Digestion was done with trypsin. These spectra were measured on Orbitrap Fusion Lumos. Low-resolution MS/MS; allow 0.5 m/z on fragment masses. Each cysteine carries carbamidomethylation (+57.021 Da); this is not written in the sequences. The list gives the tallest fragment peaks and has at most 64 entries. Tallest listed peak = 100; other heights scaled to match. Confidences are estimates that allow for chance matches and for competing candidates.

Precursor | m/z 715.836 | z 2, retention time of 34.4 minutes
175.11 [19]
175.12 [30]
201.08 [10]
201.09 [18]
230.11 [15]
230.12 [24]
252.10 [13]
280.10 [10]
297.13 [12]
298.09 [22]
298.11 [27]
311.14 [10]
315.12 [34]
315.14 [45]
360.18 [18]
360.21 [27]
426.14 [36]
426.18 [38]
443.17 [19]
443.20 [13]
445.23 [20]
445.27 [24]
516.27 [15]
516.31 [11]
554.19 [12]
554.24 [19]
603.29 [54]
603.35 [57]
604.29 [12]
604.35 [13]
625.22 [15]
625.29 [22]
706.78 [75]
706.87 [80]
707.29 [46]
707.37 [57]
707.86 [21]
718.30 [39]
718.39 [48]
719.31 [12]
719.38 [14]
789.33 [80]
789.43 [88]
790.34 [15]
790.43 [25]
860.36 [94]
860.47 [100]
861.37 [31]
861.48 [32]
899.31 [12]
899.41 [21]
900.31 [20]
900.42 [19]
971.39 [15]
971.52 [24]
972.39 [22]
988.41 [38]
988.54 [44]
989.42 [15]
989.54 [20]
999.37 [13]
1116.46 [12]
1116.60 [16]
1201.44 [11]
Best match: QDAQQAADSAGAAAR
Assignment confidence: 99%
Alternatives: none
Modifications: none
Formula: C55H91N21O24
Calculated mass: 1429.6546 Da
Share of listed intensity explained: 41%
Bond coverage: 9 of 14
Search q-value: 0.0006
Annotated peaks:
860.47 y10
789.43 y9
706.87 precursor-H2O++
603.35 y7
718.39 y8
315.14 b3
988.54 y11
426.18 b4-NH3
861.37 y10 13C
175.12 y1
298.11 b3-NH3
445.27 y5
625.29 b6-NH3
443.17 b4
554.24 b5-NH3
1116.60 y12
989.42 y11 13C
790.34 y9 13C
516.27 y6
719.31 y8 13C
604.29 y7 13C
297.13 b3-H2O